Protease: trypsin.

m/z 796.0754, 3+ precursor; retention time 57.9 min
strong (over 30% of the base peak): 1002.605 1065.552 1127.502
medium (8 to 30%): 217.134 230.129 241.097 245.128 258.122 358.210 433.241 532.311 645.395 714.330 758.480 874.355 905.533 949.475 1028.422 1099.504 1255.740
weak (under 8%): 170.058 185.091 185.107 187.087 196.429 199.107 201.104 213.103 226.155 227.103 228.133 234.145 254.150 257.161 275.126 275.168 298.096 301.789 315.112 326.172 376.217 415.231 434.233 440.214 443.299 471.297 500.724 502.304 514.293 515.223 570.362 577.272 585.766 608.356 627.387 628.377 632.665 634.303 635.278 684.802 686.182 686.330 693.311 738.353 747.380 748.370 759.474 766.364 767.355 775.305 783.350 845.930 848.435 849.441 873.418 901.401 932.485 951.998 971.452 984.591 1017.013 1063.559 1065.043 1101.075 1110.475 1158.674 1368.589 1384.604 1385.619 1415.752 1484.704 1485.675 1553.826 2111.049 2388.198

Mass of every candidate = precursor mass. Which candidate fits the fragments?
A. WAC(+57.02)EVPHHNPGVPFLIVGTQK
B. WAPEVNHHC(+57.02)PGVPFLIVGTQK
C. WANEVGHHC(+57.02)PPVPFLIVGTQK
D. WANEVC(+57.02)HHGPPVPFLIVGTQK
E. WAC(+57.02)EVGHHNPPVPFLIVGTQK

B.

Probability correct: 99%
Identified fragments: y9 = 1002.61; a2 = 230.13; y12 = 1255.74; y5 = 532.31; y6 = 645.40; y7 = 758.48; y4 = 433.24; internal-PF = 245.13; y3-H2O = 358.21; internal-PEVNHH = 714.33; b2 = 258.12; y8 = 905.53; internal-PF-CO = 217.13; y19++ = 1065.04; internal-PE = 227.10; internal-PFLI = 471.30; internal-PEVNH = 577.27; y19-H2O = 2111.05; y9-H2O = 984.59; b12 iso1 = 1385.62; y13 = 1415.75; internal-PGV = 254.15; b12 = 1384.60; internal-PEVN = 440.21; y3 = 376.22; internal-HH = 275.13; internal-PEV = 326.17; y11 = 1158.67; internal-PFLIV = 570.36; y17++ = 952.00; internal-C(+57.02)PG = 315.11; b8 = 971.45; y6-H2O = 627.39; y5-H2O = 514.29; y2-H2O = 257.16; y12++ = 628.38; y4-H2O = 415.23; internal-PE-CO = 199.11; y2 = 275.17; internal-HC(+57.02) = 298.10